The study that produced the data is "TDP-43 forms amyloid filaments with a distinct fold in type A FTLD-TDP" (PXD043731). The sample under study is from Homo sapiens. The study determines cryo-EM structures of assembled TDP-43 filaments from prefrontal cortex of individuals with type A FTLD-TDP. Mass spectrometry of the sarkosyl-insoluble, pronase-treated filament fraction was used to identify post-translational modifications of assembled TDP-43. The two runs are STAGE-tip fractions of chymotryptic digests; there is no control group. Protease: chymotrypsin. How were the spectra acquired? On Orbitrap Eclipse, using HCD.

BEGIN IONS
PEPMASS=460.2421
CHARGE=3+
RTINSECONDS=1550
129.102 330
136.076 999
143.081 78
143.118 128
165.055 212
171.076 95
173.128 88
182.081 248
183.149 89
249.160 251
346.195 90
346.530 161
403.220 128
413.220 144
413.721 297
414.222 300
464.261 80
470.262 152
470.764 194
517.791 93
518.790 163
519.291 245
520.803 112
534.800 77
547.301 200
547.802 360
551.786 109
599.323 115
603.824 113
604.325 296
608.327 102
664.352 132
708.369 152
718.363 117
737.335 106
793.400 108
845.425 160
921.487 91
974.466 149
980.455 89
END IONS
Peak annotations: 182.081 y1; 708.369 y6; 845.425 y7; 974.466 y8; 551.786 y9++; 608.327 y10++; 534.800 b9++; 599.323 b10++; 249.160 a2; 136.076 immonium Y
First choice: YLKEHGRALEY
ID confidence: 99%
Close rivals: none close
Modifications: none
Intensity explained: 33%
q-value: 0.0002
Protein: G-protein-signaling modulator 1 (GPSM1, Q86YR5)
Organism: Homo sapiens
Observed mass: 1377.704 Da